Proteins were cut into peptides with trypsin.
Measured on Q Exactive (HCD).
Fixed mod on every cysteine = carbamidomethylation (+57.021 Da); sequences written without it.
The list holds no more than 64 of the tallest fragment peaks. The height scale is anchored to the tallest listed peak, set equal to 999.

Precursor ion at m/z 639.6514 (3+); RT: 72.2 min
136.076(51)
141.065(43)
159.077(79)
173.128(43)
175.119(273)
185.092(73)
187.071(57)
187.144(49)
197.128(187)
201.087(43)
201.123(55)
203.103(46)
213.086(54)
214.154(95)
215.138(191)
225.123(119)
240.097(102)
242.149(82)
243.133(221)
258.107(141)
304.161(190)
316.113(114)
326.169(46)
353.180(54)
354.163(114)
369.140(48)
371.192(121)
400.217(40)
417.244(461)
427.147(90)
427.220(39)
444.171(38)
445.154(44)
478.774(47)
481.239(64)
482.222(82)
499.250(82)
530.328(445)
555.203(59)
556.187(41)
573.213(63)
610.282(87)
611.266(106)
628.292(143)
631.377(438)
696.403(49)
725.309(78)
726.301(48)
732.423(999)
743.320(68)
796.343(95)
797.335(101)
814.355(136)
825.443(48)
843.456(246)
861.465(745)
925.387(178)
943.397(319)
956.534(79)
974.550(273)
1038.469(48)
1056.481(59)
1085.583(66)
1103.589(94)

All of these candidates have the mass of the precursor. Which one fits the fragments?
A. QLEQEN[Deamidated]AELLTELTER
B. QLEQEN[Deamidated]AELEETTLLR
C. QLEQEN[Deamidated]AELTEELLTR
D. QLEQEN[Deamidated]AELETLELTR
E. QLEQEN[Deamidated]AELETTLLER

Answer E: QLEQEN[Deamidated]AELETTLLER. Matched b and y ion counts: 13 for A, 13 for B, 13 for C, 14 for D and 17 for E.

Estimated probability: 0.99
Peak labels: {"175.119": "y1", "304.161": "y2", "417.244": "y3", "530.328": "y4", "631.377": "y5", "732.423": "y6", "861.465": "y7", "974.550": "y8", "1103.589": "y9", "242.149": "b2", "371.192": "b3", "499.250": "b4", "628.292": "b5", "743.320": "b6", "814.355": "b7", "943.397": "b8", "1056.481": "b9", "400.217": "y3-NH3", "843.456": "y7-H2O", "956.534": "y8-H2O", "478.774": "y8-H2O++", "1085.583": "y9-H2O", "225.123": "b2-NH3", "353.180": "b3-H2O", "354.163": "b3-NH3", "481.239": "b4-H2O", "482.222": "b4-NH3", "610.282": "b5-H2O", "611.266": "b5-NH3", "725.309": "b6-H2O", "796.343": "b7-H2O", "797.335": "b7-NH3", "925.387": "b8-H2O", "1038.469": "b9-H2O", "214.154": "a2", "159.077": "internal-N[Deamidated]A-CO", "185.092": "internal-TT-H2O", "187.071": "internal-N[Deamidated]A", "187.144": "internal-TL-CO", "197.128": "internal-TL-H2O", "201.087": "internal-AE", "203.103": "internal-TT", "215.138": "internal-TL", "240.097": "internal-EQ-H2O", "243.133": "internal-LE", "258.107": "internal-EQ", "316.113": "internal-EN[Deamidated]A", "444.171": "internal-QEN[Deamidated]A", "445.154": "internal-EN[Deamidated]AE"}